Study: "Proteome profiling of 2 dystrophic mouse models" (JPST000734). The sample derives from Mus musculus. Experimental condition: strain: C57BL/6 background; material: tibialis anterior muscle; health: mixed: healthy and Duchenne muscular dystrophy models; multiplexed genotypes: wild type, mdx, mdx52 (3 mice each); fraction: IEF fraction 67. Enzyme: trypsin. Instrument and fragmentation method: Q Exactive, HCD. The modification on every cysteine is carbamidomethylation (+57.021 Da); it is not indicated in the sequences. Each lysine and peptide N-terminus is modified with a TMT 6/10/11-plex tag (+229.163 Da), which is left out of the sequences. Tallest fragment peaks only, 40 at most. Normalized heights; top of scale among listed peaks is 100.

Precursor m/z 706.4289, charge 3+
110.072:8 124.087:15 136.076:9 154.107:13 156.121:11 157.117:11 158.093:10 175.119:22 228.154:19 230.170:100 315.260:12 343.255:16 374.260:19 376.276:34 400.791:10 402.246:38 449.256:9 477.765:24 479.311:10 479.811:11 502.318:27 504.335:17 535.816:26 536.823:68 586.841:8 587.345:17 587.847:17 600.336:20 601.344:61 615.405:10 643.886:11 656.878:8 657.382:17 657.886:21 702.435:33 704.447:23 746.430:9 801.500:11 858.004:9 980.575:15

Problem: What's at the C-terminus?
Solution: Lysine, symbol K.

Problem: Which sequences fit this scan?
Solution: KQLEDELVSLQK (very strong, 99%)

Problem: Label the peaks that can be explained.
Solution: 230.17: cleaved tag, 376.28: y1, 479.31: b4++, 479.81: b4++ isotope, 504.34: y2, 536.82: b5++, 601.34: b6++, 657.89: b7++, 704.45: y4

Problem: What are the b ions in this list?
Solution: b4, b5, b6 and b7.

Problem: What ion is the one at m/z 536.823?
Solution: The m/z 536.823 peak is b5++, meaning the first 5 residues (KQLED), charge 2+.

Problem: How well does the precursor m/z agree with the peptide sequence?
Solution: That is an error of -3.0 ppm, since the calculated m/z is 706.4310.

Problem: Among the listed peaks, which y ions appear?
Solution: y1, y2 and y4.